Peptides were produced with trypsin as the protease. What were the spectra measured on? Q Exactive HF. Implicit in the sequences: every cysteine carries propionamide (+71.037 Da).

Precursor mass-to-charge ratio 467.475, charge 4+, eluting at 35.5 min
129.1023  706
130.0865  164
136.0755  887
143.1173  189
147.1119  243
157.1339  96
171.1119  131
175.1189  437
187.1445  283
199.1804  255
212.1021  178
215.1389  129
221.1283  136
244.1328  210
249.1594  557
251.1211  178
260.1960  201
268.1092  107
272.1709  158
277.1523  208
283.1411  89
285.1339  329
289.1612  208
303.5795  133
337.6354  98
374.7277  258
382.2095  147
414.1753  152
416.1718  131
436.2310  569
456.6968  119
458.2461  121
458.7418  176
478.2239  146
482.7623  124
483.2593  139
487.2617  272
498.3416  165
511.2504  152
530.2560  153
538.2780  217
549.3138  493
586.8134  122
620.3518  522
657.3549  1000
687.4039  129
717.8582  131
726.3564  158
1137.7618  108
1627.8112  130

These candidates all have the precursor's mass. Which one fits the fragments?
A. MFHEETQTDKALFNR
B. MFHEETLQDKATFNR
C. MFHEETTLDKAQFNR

MFHEETQTDKALFNR, listed as A. Count the b and y ions that match: 11 for A, 7 for B and 8 for C.

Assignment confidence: 99%
Labelled peaks:
mz,ion
175.1189,y1
251.1211,a2
289.1612,y2
337.6354,b5^2
374.7277,y6^2
414.1753,int FHE
416.1718,b3
436.2310,y3
482.7623,y8^2
483.2593,y8^2 13C
530.2560,y13^3
538.2780,y9-NH3^2
549.3138,y4
620.3518,y5
717.8582,y12-NH3^2
726.3564,y12^2